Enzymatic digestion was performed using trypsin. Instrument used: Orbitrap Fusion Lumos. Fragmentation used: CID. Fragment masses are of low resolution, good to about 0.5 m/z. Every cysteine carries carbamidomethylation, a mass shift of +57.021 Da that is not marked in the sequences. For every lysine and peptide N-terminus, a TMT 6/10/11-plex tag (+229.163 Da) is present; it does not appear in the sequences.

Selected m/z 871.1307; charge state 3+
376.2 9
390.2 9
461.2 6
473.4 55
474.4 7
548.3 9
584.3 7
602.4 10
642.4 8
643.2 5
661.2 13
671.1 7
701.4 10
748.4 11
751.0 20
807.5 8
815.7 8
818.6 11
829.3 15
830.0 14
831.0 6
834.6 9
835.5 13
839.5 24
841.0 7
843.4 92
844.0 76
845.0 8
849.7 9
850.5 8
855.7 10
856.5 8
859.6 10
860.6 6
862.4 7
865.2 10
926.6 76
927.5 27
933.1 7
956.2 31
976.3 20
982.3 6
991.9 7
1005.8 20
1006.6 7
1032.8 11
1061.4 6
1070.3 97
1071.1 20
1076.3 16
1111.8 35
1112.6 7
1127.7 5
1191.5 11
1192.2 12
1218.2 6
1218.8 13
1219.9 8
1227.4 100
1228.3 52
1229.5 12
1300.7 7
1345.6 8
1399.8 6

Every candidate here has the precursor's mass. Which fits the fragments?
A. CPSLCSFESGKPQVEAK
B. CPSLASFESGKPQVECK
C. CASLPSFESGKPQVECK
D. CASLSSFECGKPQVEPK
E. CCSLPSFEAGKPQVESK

D, peptide CASLSSFECGKPQVEPK.

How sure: secure, 99%
Assigned peaks:
ion	m/z
y1	376.2
b1	390.2
b2	461.2
y2	473.4
y2 M+1	474.4
b3	548.3
y3-H2O	584.3
y3	602.4
y7^2	642.4
b4	661.2
y8^2	671.1
y4	701.4
b5	748.4
y9^2	751.0
y10^2	815.7
b11-H2O^2	834.6
b6	835.5
b11^2	843.4
parent-H2O^3	865.2
y6	926.6
y6 M+1	927.5
b13^2	956.2
y13^2	976.3
b14^2	1005.8
y14^2	1032.8
b15^2	1070.3
y15^2	1076.3
y16^2	1111.8